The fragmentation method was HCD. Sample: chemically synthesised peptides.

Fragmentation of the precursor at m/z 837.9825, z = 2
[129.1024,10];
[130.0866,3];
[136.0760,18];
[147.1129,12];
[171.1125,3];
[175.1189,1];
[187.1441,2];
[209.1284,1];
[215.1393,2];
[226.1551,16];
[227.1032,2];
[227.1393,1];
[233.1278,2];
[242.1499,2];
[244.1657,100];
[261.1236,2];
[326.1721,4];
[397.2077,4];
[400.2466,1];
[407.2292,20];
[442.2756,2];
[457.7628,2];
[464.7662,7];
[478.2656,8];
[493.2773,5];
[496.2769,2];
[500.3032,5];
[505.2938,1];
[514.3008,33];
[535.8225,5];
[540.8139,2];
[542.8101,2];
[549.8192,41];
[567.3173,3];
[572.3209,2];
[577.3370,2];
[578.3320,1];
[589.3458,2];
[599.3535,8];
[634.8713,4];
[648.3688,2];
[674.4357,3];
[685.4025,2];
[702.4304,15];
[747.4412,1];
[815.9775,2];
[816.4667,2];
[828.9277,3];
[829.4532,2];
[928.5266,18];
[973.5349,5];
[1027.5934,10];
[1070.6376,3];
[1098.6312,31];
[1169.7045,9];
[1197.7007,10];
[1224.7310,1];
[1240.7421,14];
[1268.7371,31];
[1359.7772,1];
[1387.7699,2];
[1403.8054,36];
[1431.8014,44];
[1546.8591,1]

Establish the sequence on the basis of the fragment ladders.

Precursor record: m/z 837.9825 | charge 2+ | neutral mass 1673.950 Da.

Here is the y series, read from the C-terminus and starting from water plus a proton (19.018):
y1 147.1129: +128.0951 = K
y2 244.1657: +97.0528 = P
y3 407.2292: +163.0635 = Y
y4 478.2656: +71.0364 = A
y5 577.3370: +99.0714 = V
y6 648.3688: +71.0318 = A
y7 747.4412: +99.0724 = V
y9 973.5349: +226.0937 = possibly E + P (order not shown)
MH+ exceeds the last y ion by 701.42, corresponding to a gap of unknown composition

b series from the N-terminal end, starting value H+ (1.007):
b2 215.1393: +214.1320 = possibly L/I + T (order not shown)
b4 442.2756: +227.1363 = possibly A + R, or L/I + N, or Q + V (order not shown)
b5 589.3458: +147.0702 = F
b6 702.4304: +113.0846 = L/I
b8 928.5266: +226.0962 = possibly E + P (order not shown)
b9 1027.5934: +99.0668 = V
b10 1098.6312: +71.0378 = A
b11 1197.7007: +99.0695 = V
b12 1268.7371: +71.0364 = A
b13 1431.8014: +163.0643 = Y
MH+ less water exceeds the last b ion by 225.15, corresponding to possibly K + P (order not shown)

From these steps alone: [214.1320][227.1363]FL[226.0962]VAVAYPK. L stands for leucine or isoleucine, which have the same mass.

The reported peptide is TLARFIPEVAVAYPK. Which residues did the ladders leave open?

- TL: calculated 214.132, observed 214.1320
- AR: calculated 227.138, observed 227.1363
- PE: calculated 226.095, observed 226.0962
Its calculated mass is 1673.950 Da, and the precursor gives 1673.950.

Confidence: confident
Labelled peaks: 129.1024 -> y1-H2O, 130.0866 -> y1-NH3, 136.0760 -> imm(Y), 147.1129 -> y1, 171.1125 -> internal-VA, 187.1441 -> a2, 215.1393 -> b2, 226.1551 -> y2-H2O, 227.1032 -> internal-PE, 227.1393 -> y2-NH3, 233.1278 -> internal-YP-CO, 242.1499 -> internal-AVA, 244.1657 -> y2, 261.1236 -> internal-YP, 326.1721 -> internal-PEV, 397.2077 -> internal-PEVA, 400.2466 -> b7^2, 407.2292 -> y3, 442.2756 -> b4, 464.7662 -> b8^2, 478.2656 -> y4, 496.2769 -> internal-PEVAV, 505.2938 -> b9-H2O^2, 514.3008 -> b9^2, 540.8139 -> b10-H2O^2, 549.8192 -> b10^2, 567.3173 -> internal-PEVAVA, 572.3209 -> b5-NH3, 577.3370 -> y5, 589.3458 -> b5, 599.3535 -> b11^2, 634.8713 -> b12^2, 648.3688 -> y6, 674.4357 -> a6, 685.4025 -> b6-NH3, 702.4304 -> b6, 747.4412 -> y7, 928.5266 -> b8, 973.5349 -> y9, 1027.5934 -> b9, 1070.6376 -> a10, 1098.6312 -> b10, 1169.7045 -> a11, 1197.7007 -> b11, 1240.7421 -> a12, 1268.7371 -> b12, 1403.8054 -> a13, 1431.8014 -> b13